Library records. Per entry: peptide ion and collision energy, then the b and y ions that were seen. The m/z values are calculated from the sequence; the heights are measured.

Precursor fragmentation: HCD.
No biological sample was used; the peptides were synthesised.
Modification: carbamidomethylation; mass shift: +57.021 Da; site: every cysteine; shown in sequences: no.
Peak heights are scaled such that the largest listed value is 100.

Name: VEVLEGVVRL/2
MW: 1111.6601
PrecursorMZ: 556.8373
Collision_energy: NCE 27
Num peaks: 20
132.1019 5 y1
229.1183 100 b2
288.2030 8 y2
328.1867 50 b3
387.2714 11 y3
393.2476 3 y7 2+
441.2708 11 b4
442.7818 7 y8 2+
486.3398 6 y4
491.2900 7 b9 2+
507.3031 2 y9 2+
543.3613 65 y5
570.3134 8 b5
627.3348 3 b6
672.4039 79 y6
726.4033 4 b7
785.4880 77 y7
825.4716 1 b8
884.5564 81 y8
1013.5990 11 y9

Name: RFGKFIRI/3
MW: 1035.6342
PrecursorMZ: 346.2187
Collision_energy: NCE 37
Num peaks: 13
132.1019 1 y1
274.6814 1 y4 2+
288.2030 100 y2
304.1768 28 b2
318.6844 3 b5 2+
361.1983 48 b3
367.2396 1 y6 2+
401.2871 53 y3
489.2932 25 b4
548.3555 45 y4
636.3616 1 b5
676.4504 1 y5
733.4719 1 y6

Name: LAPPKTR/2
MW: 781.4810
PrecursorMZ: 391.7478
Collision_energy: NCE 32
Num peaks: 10
175.1190 7 y1
185.1284 9 b2
251.1608 23 y4 2+
276.1666 3 y2
299.6872 100 y5 2+
335.2057 3 y6 2+
404.2616 7 y3
501.3144 77 y4
598.3671 46 y5
669.4042 3 y6

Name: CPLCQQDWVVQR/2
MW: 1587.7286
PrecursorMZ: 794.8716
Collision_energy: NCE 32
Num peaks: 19
175.1190 26 y1
258.0907 17 b2
303.1775 30 y2
371.1747 100 b3
402.2459 47 y3
501.3144 20 y4
531.2054 17 b4
609.7878 5 y9 2+
659.2640 8 b5
687.3937 47 y5
714.8563 22 y11 2+
787.3226 3 b6
802.4206 31 y6
902.3495 8 b7
930.4792 37 y7
1058.5377 46 y8
1088.4288 4 b8
1218.5684 73 y9
1331.6525 30 y10

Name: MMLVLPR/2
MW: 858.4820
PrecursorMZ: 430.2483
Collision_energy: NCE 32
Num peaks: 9
175.1190 9 y1
263.0883 25 b2
272.1717 15 y2
376.1723 6 b3
385.2558 24 y3
475.2407 1 b4
484.3242 49 y4
597.4083 100 y5
728.4487 31 y6

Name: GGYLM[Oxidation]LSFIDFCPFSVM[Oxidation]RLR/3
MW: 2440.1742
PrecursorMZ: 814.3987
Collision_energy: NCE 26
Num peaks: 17
175.1190 2 y1
278.1135 33 b3
391.1976 10 b4
511.2842 2 y8 2+
538.2330 13 b5
591.2996 2 y9 2+
651.3171 10 b6
664.8337 22 y10 2+
722.3472 26 y11 2+
738.3491 3 b7
778.8892 25 y12 2+
852.4235 41 y13 2+
885.4175 2 b8
895.9395 100 y14 2+
952.4815 82 y15 2+
1025.9991 63 y16 2+
1082.5413 13 y17 2+

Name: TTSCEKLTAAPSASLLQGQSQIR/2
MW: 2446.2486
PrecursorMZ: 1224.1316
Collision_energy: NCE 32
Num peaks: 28
175.1190 12 y1
203.1026 4 b2
288.2030 2 y2
450.1653 4 b4
503.2936 4 y4
579.2079 10 b5
631.3522 3 y5
688.3737 10 y6
703.3350 2 b14 2+
707.3029 11 b6
816.4191 9 b16 2+
816.4323 9 y7
820.3869 31 b7
921.4346 11 b8
929.5163 8 y8
935.0312 3 y18 2+
992.4717 10 b9
999.5526 3 y19 2+
1042.6003 5 y9
1063.5088 20 b10
1129.6324 9 y10
1200.6696 5 y11
1287.7015 3 y12
1384.7543 100 y13
1455.7914 41 y14
1526.8285 25 y15
1627.8762 37 y16
1740.9603 14 y17

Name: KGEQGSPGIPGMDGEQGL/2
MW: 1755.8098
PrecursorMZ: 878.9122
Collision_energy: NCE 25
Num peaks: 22
132.1019 1 y1
189.1234 1 y2
315.1663 1 b3
317.1819 7 y3
443.2249 1 b4
500.2463 1 b5
503.2460 2 y5
618.2729 2 y6
656.3035 1 b14 2+
741.3526 2 b8
784.8541 2 b16 2+
806.3349 1 y8
813.3649 5 b17 2+
854.4366 100 b9
903.3876 90 y9
951.4894 2 b10
1008.5109 1 b11
1016.4717 1 y10
1139.5514 5 b12
1170.5459 10 y12
1254.5784 3 b13
1440.6423 4 b15

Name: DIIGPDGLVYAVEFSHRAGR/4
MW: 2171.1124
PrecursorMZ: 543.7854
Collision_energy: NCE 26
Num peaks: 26
175.1190 2 y1
229.1183 42 b2
298.6724 2 y5 2+
342.2024 8 b3
377.2002 2 y10 3+
399.2238 4 b4
415.7226 8 y7 2+
431.5547 10 y11 3+
480.2439 9 y8 2+
521.2793 2 y14 3+
529.7781 22 y9 2+
565.2967 34 y10 2+
591.9725 100 y16 3+
610.9797 78 y17 3+
611.3035 76 b6
646.8284 91 y11 2+
648.6744 46 y18 3+
668.3250 4 b7
696.3625 56 y12 2+
752.9046 8 y13 2+
781.4091 31 b8
781.4153 31 y14 2+
838.9288 18 y15 2+
880.4775 3 b9
887.4552 11 y16 2+
915.9659 23 y17 2+

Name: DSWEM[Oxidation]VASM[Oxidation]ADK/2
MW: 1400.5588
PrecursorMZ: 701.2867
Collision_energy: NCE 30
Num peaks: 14
147.1128 33 y1
203.0663 4 b2
262.1397 19 y2
333.1768 15 y3
389.1456 7 b3
480.2122 17 y4
518.1882 19 b4
567.2443 59 y5
600.2572 39 y10 2+
638.2814 100 y6
665.2236 13 b5
737.3498 63 y7
884.3852 72 y8
1013.4278 87 y9

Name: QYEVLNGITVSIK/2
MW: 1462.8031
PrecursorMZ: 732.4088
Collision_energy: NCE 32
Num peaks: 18
147.1128 22 y1
260.1969 11 y2
292.1292 30 b2
347.2289 45 y3
421.1718 36 b3
446.2973 19 y4
520.2402 9 b4
547.3450 43 y5
633.3243 2 b5
660.4291 9 y6
668.3796 2 y12 2+
717.4505 47 y7
831.4935 93 y8
917.4727 2 b8
944.5775 100 y9
1043.6459 39 y10
1172.6885 44 y11
1335.7518 4 y12

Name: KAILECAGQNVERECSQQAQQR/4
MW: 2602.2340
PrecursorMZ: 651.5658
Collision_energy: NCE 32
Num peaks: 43
175.1190 24 y1
200.1394 7 b2
216.1217 2 y3 2+
251.6402 3 y4 2+
278.1787 4 b5 2+
303.1775 20 y2
313.2234 31 b3
315.6695 3 y5 2+
358.1940 10 b6 2+
393.7126 7 b7 2+
422.2233 6 b8 2+
423.2148 1 y7 2+
426.3075 34 b4
431.2361 40 y3
486.2526 4 b9 2+
502.2732 85 y4
543.2740 10 b10 2+
555.3501 43 b5
592.8082 7 b11 2+
630.3318 67 y5
645.8020 18 y10 2+
701.3300 10 b18 3+
710.3233 84 y11 2+
715.3807 29 b6
735.3801 3 b13 2+
758.3904 11 y6
759.8575 48 y12 2+
786.4178 22 b7
810.3814 2 b21 3+
816.8790 100 y13 2+
843.4393 20 b8
845.4224 8 y7
879.9167 5 b15 2+
880.9083 20 y14 2+
909.4190 26 y15 2+
923.4327 7 b16 2+
944.9376 9 y16 2+
971.4979 9 b9
987.4620 5 b17 2+
1005.4531 1 y8
1024.9529 2 y17 2+
1051.4913 2 b18 2+
1085.5408 7 b10

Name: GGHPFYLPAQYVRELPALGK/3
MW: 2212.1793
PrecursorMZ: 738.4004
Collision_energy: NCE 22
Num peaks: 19
147.1128 5 y1
204.1343 11 y2
252.1091 99 b3
317.2183 2 y3
349.1619 4 b4
485.3082 6 y5
496.2303 4 b5
659.2936 2 b6
721.4117 15 y13 2+
772.3777 4 b7
777.9537 5 y14 2+
808.4044 2 b14 2+
859.4854 8 y15 2+
864.9465 6 b15 2+
933.0197 6 y16 2+
948.9914 6 b17 2+
981.5460 100 y17 2+
1005.5334 7 b18 2+
1034.0442 6 b19 2+